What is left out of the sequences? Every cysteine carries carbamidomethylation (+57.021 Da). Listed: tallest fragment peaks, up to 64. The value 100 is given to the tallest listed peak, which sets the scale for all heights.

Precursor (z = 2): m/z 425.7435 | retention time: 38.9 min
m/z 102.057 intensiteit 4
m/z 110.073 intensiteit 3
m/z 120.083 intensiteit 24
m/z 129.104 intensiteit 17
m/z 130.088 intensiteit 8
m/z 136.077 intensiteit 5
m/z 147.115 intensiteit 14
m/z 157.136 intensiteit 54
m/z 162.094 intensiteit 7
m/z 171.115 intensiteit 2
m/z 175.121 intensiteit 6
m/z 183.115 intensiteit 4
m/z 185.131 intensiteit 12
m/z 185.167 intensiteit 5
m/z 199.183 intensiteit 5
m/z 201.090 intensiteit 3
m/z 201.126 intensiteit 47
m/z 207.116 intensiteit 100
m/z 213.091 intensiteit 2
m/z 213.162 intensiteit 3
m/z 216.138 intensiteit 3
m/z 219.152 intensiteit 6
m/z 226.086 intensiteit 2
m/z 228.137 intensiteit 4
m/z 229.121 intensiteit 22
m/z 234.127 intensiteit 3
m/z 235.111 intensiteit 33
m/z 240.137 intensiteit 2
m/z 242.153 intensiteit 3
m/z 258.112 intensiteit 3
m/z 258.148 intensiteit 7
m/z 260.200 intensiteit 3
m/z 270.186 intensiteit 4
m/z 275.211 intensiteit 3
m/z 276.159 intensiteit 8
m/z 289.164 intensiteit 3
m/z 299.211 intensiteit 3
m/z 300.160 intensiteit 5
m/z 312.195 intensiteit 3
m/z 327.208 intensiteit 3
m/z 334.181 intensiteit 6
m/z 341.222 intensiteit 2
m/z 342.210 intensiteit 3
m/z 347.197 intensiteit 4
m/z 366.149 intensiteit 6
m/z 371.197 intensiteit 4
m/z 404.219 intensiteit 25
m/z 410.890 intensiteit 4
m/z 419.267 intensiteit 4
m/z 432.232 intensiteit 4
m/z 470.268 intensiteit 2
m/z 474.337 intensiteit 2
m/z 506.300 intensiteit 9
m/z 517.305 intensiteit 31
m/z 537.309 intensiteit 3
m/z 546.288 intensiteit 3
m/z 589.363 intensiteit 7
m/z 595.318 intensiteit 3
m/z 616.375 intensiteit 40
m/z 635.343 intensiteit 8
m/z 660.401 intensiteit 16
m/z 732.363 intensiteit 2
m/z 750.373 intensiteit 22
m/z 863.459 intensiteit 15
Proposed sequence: SFVLGAEK, probability 99%
Mods: none
Formula: C39H63N9O12
Calculated mass: 849.4596 Da
Explained intensity: 52%
Bonds covered: 6 of 7
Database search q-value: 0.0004
Annotated peaks:
m/z 102.057 intensiteit 4 "imm E"
m/z 110.073 intensiteit 3 "n/a"
m/z 120.083 intensiteit 24 "imm F"
m/z 129.104 intensiteit 17 "y1-H2O"
m/z 130.088 intensiteit 8 "y1-NH3"
m/z 136.077 intensiteit 5 "n/a"
m/z 147.115 intensiteit 14 "y1"
m/z 157.136 intensiteit 54 "n/a"
m/z 162.094 intensiteit 7 "n/a"
m/z 171.115 intensiteit 2 "int LG"
m/z 175.121 intensiteit 6 "n/a"
m/z 183.115 intensiteit 4 "n/a"
m/z 185.131 intensiteit 12 "n/a"
m/z 185.167 intensiteit 5 "int VL-CO"
m/z 199.183 intensiteit 5 "n/a"
m/z 201.090 intensiteit 3 "int AE"
m/z 201.126 intensiteit 47 "n/a"
m/z 207.116 intensiteit 100 "a2"
m/z 213.091 intensiteit 2 "n/a"
m/z 213.162 intensiteit 3 "int VL"
m/z 216.138 intensiteit 3 "n/a"
m/z 219.152 intensiteit 6 "n/a"
m/z 226.086 intensiteit 2 "n/a"
m/z 228.137 intensiteit 4 "n/a"
m/z 229.121 intensiteit 22 "n/a"
m/z 234.127 intensiteit 3 "n/a"
m/z 235.111 intensiteit 33 "b2"
m/z 240.137 intensiteit 2 "n/a"
m/z 242.153 intensiteit 3 "int LGA"
m/z 258.112 intensiteit 3 "int GAE"
m/z 258.148 intensiteit 7 "y2-H2O"
m/z 260.200 intensiteit 3 "n/a"
m/z 270.186 intensiteit 4 "int VLG"
m/z 275.211 intensiteit 3 "n/a"
m/z 276.159 intensiteit 8 "y2"
m/z 289.164 intensiteit 3 "n/a"
m/z 299.211 intensiteit 3 "n/a"
m/z 300.160 intensiteit 5 "n/a"
m/z 312.195 intensiteit 3 "n/a"
m/z 327.208 intensiteit 3 "n/a"
m/z 334.181 intensiteit 6 "b3"
m/z 341.222 intensiteit 2 "int VLGA"
m/z 342.210 intensiteit 3 "n/a"
m/z 347.197 intensiteit 4 "y3"
m/z 366.149 intensiteit 6 "n/a"
m/z 371.197 intensiteit 4 "int LGAE"
m/z 404.219 intensiteit 25 "y4"
m/z 410.890 intensiteit 4 "n/a"
m/z 419.267 intensiteit 4 "n/a"
m/z 432.232 intensiteit 4 "n/a"
m/z 470.268 intensiteit 2 "n/a"
m/z 474.337 intensiteit 2 "n/a"
m/z 506.300 intensiteit 9 "n/a"
m/z 517.305 intensiteit 31 "y5"
m/z 537.309 intensiteit 3 "n/a"
m/z 546.288 intensiteit 3 "n/a"
m/z 589.363 intensiteit 7 "n/a"
m/z 595.318 intensiteit 3 "n/a"
m/z 616.375 intensiteit 40 "y6"
m/z 635.343 intensiteit 8 "n/a"
m/z 660.401 intensiteit 16 "n/a"
m/z 732.363 intensiteit 2 "n/a"
m/z 750.373 intensiteit 22 "n/a"
m/z 863.459 intensiteit 15 "n/a"
Another precursor seems to contribute: AIDLLDESGSKK, charge 3, m/z 425.90; its peaks: 185.131 -> b2; 275.211 -> y2; 300.160 -> b3; 419.267 -> y4; 506.300 -> y5; 635.343 -> y6; 750.373 -> y7; 863.459 -> y8

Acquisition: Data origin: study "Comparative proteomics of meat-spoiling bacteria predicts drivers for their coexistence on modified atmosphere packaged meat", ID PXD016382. Sample conditions: material: bacterial cells; medium: meat simulation medium; time: exponential growth phase. Protein digestion was performed with trypsin. MS/MS on Q Exactive HF-X, fragmentation by HCD.